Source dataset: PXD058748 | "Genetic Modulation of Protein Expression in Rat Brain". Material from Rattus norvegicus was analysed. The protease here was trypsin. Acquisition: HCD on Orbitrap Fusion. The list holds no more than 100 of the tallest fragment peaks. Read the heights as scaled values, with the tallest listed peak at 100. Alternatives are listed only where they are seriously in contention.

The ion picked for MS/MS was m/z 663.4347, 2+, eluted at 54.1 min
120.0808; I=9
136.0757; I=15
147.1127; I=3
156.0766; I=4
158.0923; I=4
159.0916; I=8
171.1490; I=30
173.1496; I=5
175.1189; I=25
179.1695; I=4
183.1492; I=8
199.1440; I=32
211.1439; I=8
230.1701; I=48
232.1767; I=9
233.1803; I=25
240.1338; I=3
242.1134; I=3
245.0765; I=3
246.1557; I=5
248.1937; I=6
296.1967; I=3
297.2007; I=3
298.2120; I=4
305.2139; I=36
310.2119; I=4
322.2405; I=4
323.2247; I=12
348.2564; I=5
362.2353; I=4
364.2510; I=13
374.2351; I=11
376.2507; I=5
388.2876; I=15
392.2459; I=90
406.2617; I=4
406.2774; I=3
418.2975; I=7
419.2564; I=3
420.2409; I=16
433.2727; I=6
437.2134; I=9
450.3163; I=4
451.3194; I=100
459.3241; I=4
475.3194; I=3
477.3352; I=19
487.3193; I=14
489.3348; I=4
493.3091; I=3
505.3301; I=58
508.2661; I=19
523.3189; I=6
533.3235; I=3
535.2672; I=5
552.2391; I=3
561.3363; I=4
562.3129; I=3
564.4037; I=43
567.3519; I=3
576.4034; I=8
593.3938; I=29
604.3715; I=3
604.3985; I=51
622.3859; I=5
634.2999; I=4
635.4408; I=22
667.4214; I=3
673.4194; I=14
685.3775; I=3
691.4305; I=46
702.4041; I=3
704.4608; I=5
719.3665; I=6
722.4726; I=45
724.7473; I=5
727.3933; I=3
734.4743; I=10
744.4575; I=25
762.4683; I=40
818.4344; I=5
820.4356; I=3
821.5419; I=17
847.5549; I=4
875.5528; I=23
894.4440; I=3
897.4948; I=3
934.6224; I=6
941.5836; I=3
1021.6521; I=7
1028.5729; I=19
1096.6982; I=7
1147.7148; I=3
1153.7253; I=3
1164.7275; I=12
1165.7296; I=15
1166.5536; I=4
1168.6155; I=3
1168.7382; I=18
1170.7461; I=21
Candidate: (tmtpro)-SIVSALK(tmtpro), medium; alternatively (tmtpro)-SLVSALK(tmtpro), very low
Neutral mass: 1324.855 Da
What each peak is, assuming the first:
- 305.2139: tag ion
- 364.2510: a1+
- 392.2459: b1+
- 451.3194: y1+
- 477.3352: a2+
- 487.3193: b2-H2O+
- 505.3301: b2+
- 564.4037: y2+
- 576.4034: a3+
- 604.3985: b3+
- 635.4408: y3+
- 673.4194: b4-H2O+
- 691.4305: b4+
- 704.4608: y4-H2O+
- 722.4726: y4+
- 734.4743: a5+
- 744.4575: b5-H2O+
- 762.4683: b5+
- 821.5419: y5+
- 847.5549: a6+
- 875.5528: b6+
- 934.6224: y6+